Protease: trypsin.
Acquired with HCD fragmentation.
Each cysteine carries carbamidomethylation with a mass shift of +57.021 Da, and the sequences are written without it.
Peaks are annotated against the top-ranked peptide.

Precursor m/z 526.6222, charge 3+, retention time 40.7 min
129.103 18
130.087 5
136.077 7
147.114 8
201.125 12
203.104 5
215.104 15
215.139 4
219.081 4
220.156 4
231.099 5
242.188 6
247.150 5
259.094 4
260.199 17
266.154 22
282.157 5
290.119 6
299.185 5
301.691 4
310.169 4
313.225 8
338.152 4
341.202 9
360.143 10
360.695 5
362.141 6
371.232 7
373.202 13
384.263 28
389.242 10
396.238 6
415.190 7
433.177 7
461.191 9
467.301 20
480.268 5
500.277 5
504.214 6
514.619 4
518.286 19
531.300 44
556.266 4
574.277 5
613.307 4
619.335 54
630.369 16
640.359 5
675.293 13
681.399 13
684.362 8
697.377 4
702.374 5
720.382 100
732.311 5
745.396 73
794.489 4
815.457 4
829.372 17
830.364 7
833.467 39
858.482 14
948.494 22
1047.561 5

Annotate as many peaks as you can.
mz,ion
129.103,y1-H2O
130.087,y1-NH3
147.114,y1
203.104,internal TT
215.104,internal VD
215.139,internal IT
219.081,internal AM[Oxidation]
231.099,internal TE
242.188,b2
259.094,internal EE
260.199,y2
266.154,b5(2+)
290.119,internal AAM[Oxidation]
310.169,y5(2+)
313.225,b3
360.143,internal TEE
360.695,y6(2+)
362.141,internal M[Oxidation]VD
371.232,y3-H2O
373.202,b7(2+)
384.263,b4
389.242,y3
433.177,internal AM[Oxidation]VD
461.191,internal TTEE
467.301,b5-CH4SO
480.268,b9(2+)
500.277,y4-H2O
518.286,y4
531.300,b5
619.335,y5
630.369,b6
681.399,b7-CH4SO
702.374,y6-H2O
720.382,y6
745.396,b7
815.457,y7-H2O
833.467,y7
858.482,b8
948.494,y8
1047.561,y9

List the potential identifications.
1. KLAAM[Oxidation]VDITTEELK (confident)

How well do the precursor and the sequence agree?
The error is +4.2 ppm, given a calculated m/z of 526.6200.

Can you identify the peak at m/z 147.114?
The peak at m/z 147.114 is y1: the last residue (K), charge 1+.

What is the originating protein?
Interleukin-1 receptor-associated kinase 4 (IRAK4, Q9NWZ3), residues 214 to 227.

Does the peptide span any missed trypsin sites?
1 left uncut: after K1.